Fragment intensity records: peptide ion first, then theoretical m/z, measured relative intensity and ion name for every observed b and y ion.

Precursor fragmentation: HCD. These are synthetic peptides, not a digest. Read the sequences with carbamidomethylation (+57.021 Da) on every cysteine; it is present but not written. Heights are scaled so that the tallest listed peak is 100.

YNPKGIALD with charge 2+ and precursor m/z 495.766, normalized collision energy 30
#1 (134.04 | 33) <y1>
#2 (247.13 | 24) <y2>
#3 (278.11 | 49) <b2>
#4 (318.17 | 1) <y3>
#5 (357.21 | 7) <y7²⁺>
#6 (372.71 | 3) <b7²⁺>
#7 (488.27 | 1) <y5>
#8 (560.28 | 2) <b5>
#9 (616.37 | 5) <y6>
#10 (673.37 | 8) <b6>
#11 (713.42 | 100) <y7>
#12 (744.40 | 45) <b7>
#13 (827.46 | 7) <y8>
#14 (857.49 | 5) <b8>

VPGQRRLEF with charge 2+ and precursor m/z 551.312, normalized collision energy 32
#1 (166.09 | 18) <y1>
#2 (197.13 | 8) <b2>
#3 (347.71 | 31) <b6²⁺>
#4 (404.25 | 10) <b7²⁺>
#5 (424.74 | 5) <y6²⁺>
#6 (453.25 | 18) <y7²⁺>
#7 (468.77 | 100) <b8²⁺>
#8 (501.78 | 79) <y8²⁺>
#9 (564.31 | 10) <y4>
#10 (905.50 | 8) <y7>
#11 (1002.55 | 5) <y8>

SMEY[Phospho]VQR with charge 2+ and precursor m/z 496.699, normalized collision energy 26
#1 (175.12 | 15) <y1>
#2 (219.08 | 25) <b2>
#3 (303.18 | 7) <y2>
#4 (348.12 | 6) <b3>
#5 (387.66 | 6) <y5²⁺>
#6 (402.25 | 10) <y3>
#7 (453.18 | 23) <y6²⁺>
#8 (591.15 | 5) <b4>
#9 (645.28 | 30) <y4>
#10 (774.32 | 100) <y5>
#11 (905.36 | 7) <y6>

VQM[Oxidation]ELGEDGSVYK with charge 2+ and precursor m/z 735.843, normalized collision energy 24
#1 (147.11 | 8) <y1>
#2 (228.13 | 67) <b2>
#3 (310.18 | 18) <y2>
#4 (375.17 | 20) <b3>
#5 (409.24 | 4) <y3>
#6 (496.28 | 3) <y4>
#7 (504.21 | 25) <b4>
#8 (553.30 | 17) <y5>
#9 (617.30 | 21) <b5>
#10 (622.28 | 39) <y11²⁺>
#11 (668.33 | 15) <y6>
#12 (674.32 | 4) <b6>
#13 (686.31 | 42) <y12²⁺>
#14 (797.37 | 13) <y7>
#15 (803.36 | 5) <b7>
#16 (854.39 | 99) <y8>
#17 (918.39 | 4) <b8>
#18 (967.47 | 44) <y9>
#19 (975.41 | 2) <b9>
#20 (1062.44 | 2) <b10>
#21 (1096.52 | 39) <y10>
#22 (1161.51 | 3) <b11>
#23 (1243.55 | 100) <y11>
#24 (1324.57 | 2) <b12>